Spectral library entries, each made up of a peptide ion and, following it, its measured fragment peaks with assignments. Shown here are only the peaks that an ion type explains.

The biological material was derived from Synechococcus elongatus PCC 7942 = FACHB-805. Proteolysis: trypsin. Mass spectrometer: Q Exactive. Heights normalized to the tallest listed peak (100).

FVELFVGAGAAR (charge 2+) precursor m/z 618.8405
102.055	5	imm(E)
120.081	100	imm(F)
129.102	5	int. VG-CO
157.097	3	int. VG
175.119	18	y(1)
201.123	6	int. VE-CO
215.139	11	int. EL-CO
219.149	75	a(2)
229.118	8	int. VE
233.165	4	int. LF-CO
243.134	10	int. EL
247.144	38	b(2)
257.124	4	int. GAGA
261.159	5	int. LF
342.202	3	int. VEL
374.215	6	y(4)
376.186	20	b(3)
390.201	4	int. ELF
445.250	4	y(5)
485.246	5	y(6)-NH3
489.269	5	b(4)
502.273	39	y(6)
601.341	27	y(7)
748.409	36	y(8)
861.495	17	y(9)
972.527	3	y(10)-H2O
990.535	25	y(10)
How sure: confident, 99%